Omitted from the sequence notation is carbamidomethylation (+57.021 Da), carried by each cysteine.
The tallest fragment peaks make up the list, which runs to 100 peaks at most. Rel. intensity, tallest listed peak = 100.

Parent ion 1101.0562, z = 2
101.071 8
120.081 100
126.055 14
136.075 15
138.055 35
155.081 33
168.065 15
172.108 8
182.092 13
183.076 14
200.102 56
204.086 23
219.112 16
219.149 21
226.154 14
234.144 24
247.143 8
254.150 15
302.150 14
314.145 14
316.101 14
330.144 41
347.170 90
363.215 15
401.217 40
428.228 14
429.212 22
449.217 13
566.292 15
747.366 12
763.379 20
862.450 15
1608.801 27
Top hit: QAFVFPGVSATAYVSLEAESK
Estimated confidence: good
Modified residues: none; Chemical formula: C101H153N23O32; Monoisotopic mass: 2200.1052 Da; Intensity explained: 77%; Taxon: Rattus norvegicus; Stretches of unproven order: Q1-A2, V4-F5, P6-Y13, S15-E19, S20-K21
Ions assigned: 101.07 (a1), 120.08 (F immonium), 136.08 (Y immonium), 155.08 (internal PG), 172.11 (a2), 182.09 (b2-H2O), 183.08 (b2-NH3), 200.10 (b2), 219.11 (internal AF), 219.15 (internal FV-CO), 234.14 (y2), 247.14 (internal FV), 254.15 (internal PGV), 302.15 (internal FPG), 330.14 (b3-NH3), 347.17 (b3), 401.22 (internal VFPG), 428.23 (b4-H2O), 429.21 (b4-NH3), 763.38 (y7), 862.45 (y8), 1608.80 (y16)

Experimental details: This sample is of Rattus norvegicus origin. The sample: method: nanoLC-MS/MS, data-dependent acquisition, label-free. The protein sample was treated with trypsin for digestion.